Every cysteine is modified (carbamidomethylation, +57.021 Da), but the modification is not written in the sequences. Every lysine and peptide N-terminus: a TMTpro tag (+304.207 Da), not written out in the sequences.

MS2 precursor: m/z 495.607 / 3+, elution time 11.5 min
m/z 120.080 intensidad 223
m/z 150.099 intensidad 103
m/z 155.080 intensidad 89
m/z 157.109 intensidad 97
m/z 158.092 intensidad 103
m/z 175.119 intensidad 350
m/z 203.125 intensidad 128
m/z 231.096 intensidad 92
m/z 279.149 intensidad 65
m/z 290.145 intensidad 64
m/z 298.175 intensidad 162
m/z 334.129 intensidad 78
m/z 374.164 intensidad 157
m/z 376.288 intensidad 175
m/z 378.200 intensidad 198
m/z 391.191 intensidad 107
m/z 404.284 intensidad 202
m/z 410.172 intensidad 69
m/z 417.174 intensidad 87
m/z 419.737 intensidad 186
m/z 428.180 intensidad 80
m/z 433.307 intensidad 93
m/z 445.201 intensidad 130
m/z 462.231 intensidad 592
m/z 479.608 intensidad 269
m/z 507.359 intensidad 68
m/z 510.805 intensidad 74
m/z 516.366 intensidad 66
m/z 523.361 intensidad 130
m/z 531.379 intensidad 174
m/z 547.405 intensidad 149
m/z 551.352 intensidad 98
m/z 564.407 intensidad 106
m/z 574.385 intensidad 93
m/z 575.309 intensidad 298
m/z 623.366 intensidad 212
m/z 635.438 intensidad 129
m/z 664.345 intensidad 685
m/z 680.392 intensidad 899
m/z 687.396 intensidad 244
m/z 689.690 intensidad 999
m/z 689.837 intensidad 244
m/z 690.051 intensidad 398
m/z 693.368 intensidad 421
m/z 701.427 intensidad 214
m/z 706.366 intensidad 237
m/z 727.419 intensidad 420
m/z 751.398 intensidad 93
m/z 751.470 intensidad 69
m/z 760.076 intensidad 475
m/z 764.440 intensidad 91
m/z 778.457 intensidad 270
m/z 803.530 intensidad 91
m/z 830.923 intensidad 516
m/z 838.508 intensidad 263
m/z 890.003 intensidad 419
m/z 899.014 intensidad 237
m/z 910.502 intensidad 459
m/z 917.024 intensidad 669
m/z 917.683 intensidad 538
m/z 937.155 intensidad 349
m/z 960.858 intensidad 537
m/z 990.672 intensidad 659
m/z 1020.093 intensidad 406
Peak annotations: imm(F) at 120.080, y1-H2O at 157.109, y1-NH3 at 158.092, y1 at 175.119, y2 at 290.145, y3-NH3 at 374.164, a1 at 376.288, y3 at 391.191, b1 at 404.284, y4-NH3 at 445.201, y4 at 462.231, a2 at 523.361, b2 at 551.352, y5 at 575.309, b3 at 680.392, y6 at 706.366, b5 at 910.502
Candidate sequences:
#1 VFEVMLATDR, very strong
PTMs: only the fixed ones | Calculated mass: 1483.8029 Da | Bonds covered: 9 of 9 | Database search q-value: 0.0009 | Species: Homo sapiens | Observed mass: 1483.799 Da | Residues whose order the peaks leave open: none

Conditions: The sample under study is from Homo sapiens. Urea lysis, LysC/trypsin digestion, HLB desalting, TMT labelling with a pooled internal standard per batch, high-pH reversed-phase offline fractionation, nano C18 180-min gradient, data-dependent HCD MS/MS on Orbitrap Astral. The sample: run type: fraction series; material: spinal cord tissue; extract: high-pH reversed-phase peptide fraction; fraction: 05. The peptides result from digestion with trypsin. Acquired on Orbitrap Astral with HCD.